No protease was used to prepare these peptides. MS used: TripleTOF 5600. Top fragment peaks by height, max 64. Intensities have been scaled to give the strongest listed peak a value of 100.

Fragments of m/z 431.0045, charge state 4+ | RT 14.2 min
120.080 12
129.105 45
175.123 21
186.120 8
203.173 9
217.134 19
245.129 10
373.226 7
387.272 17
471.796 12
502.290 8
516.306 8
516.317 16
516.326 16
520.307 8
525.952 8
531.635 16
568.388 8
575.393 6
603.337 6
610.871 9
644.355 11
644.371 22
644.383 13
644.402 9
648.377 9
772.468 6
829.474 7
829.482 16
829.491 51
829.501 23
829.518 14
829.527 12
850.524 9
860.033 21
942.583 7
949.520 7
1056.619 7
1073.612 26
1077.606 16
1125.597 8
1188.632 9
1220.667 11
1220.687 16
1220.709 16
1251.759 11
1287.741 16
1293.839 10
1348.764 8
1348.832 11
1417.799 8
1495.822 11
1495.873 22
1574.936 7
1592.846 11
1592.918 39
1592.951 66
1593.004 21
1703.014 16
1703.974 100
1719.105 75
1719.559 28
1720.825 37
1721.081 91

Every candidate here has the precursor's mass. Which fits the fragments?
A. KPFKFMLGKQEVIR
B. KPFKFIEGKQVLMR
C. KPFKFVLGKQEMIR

KPFKFMLGKQEVIR, choice A. b and y ions that find a matching peak: 20 for A, 10 for B and 10 for C.

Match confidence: high
Peak labels:
immonium F 120.080
y1+ 175.123
b3+ 373.226
y3+ 387.272
y8++ 471.796
b13+++ 516.306
y4+ 516.317
y13+++ 531.635
b10++ 603.337
y5+ 644.371
b5+ 648.377
y6+ 772.468
y7+ 829.491
y8+ 942.583
b8+ 949.520
y9-NH3+ 1056.619
y9+ 1073.612
b9+ 1077.606
b10-NH3+ 1188.632
y10+ 1220.687
y11+ 1348.764
y12+ 1495.822
y13-H2O+ 1574.936
y13+ 1592.918